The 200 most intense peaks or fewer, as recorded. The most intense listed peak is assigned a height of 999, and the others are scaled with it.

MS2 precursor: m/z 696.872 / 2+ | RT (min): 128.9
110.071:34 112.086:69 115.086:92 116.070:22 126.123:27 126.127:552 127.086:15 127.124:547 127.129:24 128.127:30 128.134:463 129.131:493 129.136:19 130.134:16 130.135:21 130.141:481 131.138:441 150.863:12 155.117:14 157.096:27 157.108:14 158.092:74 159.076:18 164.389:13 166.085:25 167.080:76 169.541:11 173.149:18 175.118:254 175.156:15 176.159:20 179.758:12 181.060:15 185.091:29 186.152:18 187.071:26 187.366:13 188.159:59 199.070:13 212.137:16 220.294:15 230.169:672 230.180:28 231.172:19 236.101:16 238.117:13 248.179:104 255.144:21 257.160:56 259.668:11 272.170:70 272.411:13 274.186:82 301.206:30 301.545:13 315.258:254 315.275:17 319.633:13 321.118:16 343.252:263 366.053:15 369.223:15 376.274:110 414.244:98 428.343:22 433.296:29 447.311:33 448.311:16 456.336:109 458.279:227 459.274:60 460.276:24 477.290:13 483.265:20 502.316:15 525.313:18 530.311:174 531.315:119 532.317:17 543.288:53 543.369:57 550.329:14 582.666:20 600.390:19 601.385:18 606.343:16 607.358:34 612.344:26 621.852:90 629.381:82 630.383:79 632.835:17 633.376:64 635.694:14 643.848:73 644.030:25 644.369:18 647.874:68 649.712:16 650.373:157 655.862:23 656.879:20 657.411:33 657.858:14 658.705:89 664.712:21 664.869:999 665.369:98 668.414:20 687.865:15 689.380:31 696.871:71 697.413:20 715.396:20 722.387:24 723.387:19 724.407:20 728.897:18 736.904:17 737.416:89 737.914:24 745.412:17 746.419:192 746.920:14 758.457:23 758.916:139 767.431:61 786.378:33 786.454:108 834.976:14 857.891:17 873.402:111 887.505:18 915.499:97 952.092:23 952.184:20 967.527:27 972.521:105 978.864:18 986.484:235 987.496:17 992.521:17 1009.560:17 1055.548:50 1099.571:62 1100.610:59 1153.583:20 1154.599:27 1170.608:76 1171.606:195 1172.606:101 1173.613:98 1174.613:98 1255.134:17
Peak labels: imm R-NH3 (112.086) | reporter (126.123) | reporter (126.127) | reporter (127.124) | reporter (127.129) | reporter (128.127) | reporter (128.134) | reporter (129.131) | reporter (129.136) | reporter (130.134) | reporter (130.135) | reporter (130.141) | reporter (131.138) | y1-H2O (157.108) | y1-NH3 (158.092) | y1 (175.118) | intact tag (230.169) | intact tag iso1 (231.172) | y2-NH3 (257.160) | y2 (274.186) | a1 (315.258) | b1 (343.252) | y4-CH4SO (414.244) | a2 (428.343) | b2 (456.336) | y5-CH4SO (543.288) | b3 (543.369) | b4 (600.390) | b5 (657.411) | prec-CH4SO++ (664.869) | prec-CH4SO++ iso1 (665.369) | prec-H2O++ (687.865) | prec++ (696.871) | a6 (758.457) | b6 (786.454) | y9-CH4SO (873.402) | a7 (887.505) | b7 (915.499) | b8 (972.521) | y10-CH4SO (986.484) | y10-CH4SO iso1 (987.496) | b9-CH4SO (1055.548)
Best hit: (tmt)-ILSGGEEGM(ox)VR
Match confidence: 99%
Mods: a TMT 6/10/11-plex tag on the N-terminus and oxidation on M9; Chemical formula: C55[13C]4H102N15[15N]O20S; Share of listed intensity explained: 61%; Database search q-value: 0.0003; Observed mass: 1391.729 Da

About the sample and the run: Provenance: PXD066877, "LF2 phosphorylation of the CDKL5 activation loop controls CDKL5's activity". The specimen is from Chlamydomonas reinhardtii. Sample details: method: TMT 6-plex, Q Exactive Plus. Peptides were generated by digestion with trypsin. Acquired with HCD fragmentation.